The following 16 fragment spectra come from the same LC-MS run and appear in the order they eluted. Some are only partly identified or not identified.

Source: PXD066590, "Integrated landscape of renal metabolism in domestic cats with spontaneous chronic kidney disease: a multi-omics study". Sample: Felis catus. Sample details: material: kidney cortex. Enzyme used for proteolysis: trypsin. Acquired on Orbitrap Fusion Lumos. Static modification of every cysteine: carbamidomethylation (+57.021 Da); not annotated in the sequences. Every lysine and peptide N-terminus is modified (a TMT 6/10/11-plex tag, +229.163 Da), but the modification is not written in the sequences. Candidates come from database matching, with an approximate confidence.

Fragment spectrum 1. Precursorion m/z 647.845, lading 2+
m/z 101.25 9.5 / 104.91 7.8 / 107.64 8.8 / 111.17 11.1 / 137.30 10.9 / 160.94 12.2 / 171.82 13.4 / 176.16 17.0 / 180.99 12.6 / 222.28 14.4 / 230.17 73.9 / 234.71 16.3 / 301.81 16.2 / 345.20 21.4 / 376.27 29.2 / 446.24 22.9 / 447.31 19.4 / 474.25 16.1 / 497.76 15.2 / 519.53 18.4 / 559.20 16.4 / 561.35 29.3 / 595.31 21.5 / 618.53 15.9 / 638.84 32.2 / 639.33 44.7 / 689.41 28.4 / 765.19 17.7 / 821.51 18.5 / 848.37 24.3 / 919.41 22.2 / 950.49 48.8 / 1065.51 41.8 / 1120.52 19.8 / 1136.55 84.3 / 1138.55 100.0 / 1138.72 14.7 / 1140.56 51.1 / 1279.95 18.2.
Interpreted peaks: -
Shortlist: no peptide assigned

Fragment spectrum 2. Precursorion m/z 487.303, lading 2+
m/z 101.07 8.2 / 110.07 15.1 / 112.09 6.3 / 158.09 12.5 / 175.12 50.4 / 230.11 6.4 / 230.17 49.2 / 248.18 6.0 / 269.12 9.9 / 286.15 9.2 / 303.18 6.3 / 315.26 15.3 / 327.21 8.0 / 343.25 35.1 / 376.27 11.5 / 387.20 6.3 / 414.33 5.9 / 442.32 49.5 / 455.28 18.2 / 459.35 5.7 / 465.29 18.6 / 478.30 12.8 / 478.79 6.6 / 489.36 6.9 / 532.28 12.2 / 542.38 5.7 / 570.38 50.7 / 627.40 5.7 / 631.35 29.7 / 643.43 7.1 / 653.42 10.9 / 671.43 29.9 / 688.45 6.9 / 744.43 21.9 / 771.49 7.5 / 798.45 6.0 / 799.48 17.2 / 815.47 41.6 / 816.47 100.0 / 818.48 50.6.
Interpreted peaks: -
Shortlist: no reliable match

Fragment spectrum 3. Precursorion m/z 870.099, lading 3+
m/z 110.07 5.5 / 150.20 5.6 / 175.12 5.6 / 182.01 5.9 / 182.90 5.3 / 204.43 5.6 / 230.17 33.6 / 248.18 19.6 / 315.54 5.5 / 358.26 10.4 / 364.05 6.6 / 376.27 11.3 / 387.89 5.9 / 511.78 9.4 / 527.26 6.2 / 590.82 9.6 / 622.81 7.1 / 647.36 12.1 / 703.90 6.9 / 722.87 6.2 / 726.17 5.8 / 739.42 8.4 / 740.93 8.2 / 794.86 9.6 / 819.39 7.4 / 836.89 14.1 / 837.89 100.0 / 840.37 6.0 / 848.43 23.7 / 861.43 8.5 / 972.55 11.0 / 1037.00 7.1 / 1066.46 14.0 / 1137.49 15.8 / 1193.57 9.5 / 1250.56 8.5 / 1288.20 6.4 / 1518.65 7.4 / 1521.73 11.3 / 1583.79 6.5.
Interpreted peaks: -
Shortlist: no peptide assigned

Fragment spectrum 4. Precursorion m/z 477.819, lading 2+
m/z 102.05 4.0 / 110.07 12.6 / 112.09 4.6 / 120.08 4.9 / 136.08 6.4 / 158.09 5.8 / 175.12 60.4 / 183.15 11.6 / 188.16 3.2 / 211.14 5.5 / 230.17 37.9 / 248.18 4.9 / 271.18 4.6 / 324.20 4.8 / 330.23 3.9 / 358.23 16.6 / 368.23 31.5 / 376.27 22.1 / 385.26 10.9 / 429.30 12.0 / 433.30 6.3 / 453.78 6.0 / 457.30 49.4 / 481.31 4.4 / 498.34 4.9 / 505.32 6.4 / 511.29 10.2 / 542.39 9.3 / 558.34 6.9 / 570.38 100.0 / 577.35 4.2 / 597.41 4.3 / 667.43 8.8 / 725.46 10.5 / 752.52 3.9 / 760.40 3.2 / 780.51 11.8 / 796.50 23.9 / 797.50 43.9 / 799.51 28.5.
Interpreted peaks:
y1 +R	175.12
y3 +PI	385.26
y4 +L	498.34
y5 +V	597.41
b2 +GA	358.23
b3 +V	457.30
b4 +L	570.38
b5 +P	667.43
b6 +I	780.51
y1-17	158.09
y2-17	271.18
y3-17	368.23
y4-17	481.31
a2	330.23
a3	429.30
a4	542.39
a6	752.52
int(LP-28)	183.15
int(LP)	211.14
imm R-17	112.09
intact tag	230.17
Shortlist:
1. GAVLPIR - 70%
2. something unlisted - 30%

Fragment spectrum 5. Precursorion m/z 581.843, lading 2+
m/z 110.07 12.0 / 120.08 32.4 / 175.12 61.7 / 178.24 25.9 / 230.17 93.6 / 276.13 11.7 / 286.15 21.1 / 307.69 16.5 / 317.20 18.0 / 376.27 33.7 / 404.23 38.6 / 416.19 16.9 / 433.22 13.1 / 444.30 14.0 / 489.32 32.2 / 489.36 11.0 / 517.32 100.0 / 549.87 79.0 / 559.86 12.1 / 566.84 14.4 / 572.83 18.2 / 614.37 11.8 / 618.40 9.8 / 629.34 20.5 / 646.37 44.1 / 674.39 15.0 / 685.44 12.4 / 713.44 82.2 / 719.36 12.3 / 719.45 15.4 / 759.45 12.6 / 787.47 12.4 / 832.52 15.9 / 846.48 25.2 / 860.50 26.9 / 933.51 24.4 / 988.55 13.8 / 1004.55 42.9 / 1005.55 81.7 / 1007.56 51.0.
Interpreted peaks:
y1 +R	175.12
y5	646.37
y6 +L	759.45
y7 +S	846.48
b1 +S	317.20
b2 +S	404.23
b3 +L	517.32
b6 +VML	860.50
b7 +Q	988.55
y2-17	286.15
y5-17	629.34
a3	489.32
parent-18^2+	572.83
intact tag	230.17
Shortlist:
1. SSLVMLQR - 65%
2. something unlisted - 35%

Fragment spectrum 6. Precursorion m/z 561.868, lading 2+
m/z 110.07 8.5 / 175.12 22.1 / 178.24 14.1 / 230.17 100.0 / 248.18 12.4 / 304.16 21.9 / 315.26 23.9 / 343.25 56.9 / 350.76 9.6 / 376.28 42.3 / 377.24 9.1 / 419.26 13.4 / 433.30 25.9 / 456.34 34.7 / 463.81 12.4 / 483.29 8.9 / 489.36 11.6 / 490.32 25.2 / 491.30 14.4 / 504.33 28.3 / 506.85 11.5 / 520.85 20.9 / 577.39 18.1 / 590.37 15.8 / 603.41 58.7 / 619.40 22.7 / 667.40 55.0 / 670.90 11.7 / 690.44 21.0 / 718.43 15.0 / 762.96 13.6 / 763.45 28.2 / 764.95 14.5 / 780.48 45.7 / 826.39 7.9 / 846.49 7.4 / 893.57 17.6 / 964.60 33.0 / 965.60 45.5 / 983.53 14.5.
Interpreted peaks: -
Shortlist: not identified

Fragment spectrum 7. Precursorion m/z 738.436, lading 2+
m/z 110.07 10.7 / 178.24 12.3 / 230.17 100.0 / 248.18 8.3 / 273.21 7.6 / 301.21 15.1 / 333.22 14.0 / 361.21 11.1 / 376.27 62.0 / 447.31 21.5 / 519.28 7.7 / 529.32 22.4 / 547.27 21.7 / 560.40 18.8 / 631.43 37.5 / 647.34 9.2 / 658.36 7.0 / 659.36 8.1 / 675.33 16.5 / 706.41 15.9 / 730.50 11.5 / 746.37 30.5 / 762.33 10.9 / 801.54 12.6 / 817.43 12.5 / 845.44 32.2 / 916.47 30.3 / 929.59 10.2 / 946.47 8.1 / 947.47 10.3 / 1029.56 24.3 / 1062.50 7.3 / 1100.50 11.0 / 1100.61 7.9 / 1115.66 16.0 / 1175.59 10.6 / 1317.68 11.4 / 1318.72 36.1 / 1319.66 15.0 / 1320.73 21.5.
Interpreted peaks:
y1 +K	376.27
y2 +A	447.31
y3 +L	560.40
b6	916.47
b7 +L	1029.56
intact tag	230.17
Shortlist:
1. VCLGEQLAK - 70%
2. something unlisted - 30%

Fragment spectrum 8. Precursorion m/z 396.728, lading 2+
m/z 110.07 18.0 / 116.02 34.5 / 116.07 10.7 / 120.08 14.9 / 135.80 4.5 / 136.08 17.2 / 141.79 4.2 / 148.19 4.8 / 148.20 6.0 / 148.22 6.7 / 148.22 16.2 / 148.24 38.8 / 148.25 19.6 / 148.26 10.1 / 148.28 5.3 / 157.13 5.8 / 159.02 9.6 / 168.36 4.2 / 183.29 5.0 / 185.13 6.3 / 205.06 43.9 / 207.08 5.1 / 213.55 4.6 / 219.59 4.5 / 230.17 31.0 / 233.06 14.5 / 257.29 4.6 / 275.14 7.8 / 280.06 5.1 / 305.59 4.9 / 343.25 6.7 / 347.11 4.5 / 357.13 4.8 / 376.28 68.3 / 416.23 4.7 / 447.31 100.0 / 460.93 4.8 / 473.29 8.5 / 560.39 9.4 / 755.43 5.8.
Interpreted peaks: -
Shortlist: unknown

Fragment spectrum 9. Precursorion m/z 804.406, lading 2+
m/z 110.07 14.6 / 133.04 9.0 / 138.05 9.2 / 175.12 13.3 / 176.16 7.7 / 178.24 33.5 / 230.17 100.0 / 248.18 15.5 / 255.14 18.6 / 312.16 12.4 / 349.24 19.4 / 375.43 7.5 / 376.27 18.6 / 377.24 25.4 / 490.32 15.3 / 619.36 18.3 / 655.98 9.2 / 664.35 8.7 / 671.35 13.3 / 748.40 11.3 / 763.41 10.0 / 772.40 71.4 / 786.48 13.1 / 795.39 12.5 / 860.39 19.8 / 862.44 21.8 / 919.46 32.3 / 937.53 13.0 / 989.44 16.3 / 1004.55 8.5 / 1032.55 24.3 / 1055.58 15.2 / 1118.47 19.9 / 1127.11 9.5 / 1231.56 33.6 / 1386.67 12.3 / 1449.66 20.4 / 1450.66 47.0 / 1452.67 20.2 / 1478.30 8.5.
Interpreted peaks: -
Shortlist: no confident match

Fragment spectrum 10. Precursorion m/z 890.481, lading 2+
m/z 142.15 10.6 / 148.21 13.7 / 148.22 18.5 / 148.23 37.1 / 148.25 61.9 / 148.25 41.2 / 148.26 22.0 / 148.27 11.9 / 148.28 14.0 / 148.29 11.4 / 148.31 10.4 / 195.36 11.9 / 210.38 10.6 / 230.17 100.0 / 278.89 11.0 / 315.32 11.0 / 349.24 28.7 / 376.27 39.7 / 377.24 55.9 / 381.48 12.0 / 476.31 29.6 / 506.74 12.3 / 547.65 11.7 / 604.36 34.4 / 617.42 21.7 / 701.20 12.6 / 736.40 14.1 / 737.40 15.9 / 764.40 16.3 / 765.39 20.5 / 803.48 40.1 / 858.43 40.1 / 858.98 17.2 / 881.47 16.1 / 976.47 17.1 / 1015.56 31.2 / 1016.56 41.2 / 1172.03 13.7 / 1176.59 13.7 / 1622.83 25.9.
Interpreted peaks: -
Shortlist: unknown
Seems to contain ions of: FVQCPDGELQK (2+, m/z 889.98): y1 376.27, b2 476.31, b3 604.36, y3 617.42, b4 764.40, y5 803.48, b6 976.47, y7 1015.56

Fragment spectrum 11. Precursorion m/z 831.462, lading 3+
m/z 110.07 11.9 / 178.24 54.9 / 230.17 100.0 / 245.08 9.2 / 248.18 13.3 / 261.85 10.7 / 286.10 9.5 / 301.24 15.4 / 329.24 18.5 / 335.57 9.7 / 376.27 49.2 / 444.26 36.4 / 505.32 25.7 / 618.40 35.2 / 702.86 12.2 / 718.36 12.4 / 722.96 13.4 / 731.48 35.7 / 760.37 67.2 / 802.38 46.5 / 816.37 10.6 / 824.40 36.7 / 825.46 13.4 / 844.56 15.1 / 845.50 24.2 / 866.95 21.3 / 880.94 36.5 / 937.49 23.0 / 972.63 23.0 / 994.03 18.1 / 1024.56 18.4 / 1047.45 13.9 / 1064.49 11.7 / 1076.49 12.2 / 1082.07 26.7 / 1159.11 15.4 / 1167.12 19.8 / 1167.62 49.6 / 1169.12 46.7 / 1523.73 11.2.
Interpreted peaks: -
Shortlist: no reliable match

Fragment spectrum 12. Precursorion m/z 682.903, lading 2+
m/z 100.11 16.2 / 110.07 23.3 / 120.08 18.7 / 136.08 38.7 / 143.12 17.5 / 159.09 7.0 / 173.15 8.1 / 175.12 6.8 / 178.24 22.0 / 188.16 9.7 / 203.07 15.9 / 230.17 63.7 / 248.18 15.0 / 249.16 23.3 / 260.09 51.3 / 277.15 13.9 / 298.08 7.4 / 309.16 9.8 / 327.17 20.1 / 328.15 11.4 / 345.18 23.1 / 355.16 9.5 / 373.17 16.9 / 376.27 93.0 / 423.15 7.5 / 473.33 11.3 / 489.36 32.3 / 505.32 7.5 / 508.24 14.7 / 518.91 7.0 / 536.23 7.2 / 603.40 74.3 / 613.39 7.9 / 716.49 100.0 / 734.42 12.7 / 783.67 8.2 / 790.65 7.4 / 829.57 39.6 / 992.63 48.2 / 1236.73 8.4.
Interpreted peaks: -
Shortlist: unidentified

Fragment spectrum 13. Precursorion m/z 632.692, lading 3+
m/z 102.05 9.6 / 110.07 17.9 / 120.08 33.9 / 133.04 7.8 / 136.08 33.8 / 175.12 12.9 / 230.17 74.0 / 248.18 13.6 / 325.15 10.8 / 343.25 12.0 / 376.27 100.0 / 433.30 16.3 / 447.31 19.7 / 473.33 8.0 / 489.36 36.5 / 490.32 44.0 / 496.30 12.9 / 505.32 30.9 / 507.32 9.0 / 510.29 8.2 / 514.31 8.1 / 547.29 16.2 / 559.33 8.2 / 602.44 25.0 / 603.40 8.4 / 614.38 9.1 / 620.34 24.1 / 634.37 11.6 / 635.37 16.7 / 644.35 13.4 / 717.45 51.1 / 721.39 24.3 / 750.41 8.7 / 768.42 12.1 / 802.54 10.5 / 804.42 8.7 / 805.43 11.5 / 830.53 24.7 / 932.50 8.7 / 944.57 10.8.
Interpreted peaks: -
Shortlist: no reliable match

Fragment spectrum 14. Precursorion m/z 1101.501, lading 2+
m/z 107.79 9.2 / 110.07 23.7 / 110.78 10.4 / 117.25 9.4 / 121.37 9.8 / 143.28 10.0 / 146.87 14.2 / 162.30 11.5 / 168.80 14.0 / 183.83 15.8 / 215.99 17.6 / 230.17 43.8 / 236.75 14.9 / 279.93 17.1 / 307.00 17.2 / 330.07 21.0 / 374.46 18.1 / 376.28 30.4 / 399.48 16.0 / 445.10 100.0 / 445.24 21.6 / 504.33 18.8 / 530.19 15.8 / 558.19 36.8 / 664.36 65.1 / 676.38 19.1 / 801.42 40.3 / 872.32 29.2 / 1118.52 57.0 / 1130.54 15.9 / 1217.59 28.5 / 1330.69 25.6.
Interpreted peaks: -
Shortlist: no peptide assigned

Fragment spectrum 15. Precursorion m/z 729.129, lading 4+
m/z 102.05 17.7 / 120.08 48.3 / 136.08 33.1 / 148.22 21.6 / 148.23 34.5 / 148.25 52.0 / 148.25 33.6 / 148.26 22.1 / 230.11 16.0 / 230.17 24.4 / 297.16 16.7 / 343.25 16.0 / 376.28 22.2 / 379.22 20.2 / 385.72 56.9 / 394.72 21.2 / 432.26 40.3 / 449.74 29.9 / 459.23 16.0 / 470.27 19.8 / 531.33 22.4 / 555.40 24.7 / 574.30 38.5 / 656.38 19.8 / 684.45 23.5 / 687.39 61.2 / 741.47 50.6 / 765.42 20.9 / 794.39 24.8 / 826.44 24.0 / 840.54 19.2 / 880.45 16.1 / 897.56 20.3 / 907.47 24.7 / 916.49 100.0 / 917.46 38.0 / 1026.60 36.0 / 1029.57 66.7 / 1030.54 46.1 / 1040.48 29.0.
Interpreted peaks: -
Shortlist: unassigned

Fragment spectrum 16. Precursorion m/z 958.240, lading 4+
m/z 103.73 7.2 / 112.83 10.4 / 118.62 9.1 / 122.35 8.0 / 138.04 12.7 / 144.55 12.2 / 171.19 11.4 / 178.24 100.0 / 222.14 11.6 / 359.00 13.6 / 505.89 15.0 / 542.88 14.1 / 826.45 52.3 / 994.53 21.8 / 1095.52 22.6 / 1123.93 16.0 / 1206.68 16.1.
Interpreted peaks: -
Shortlist: not identified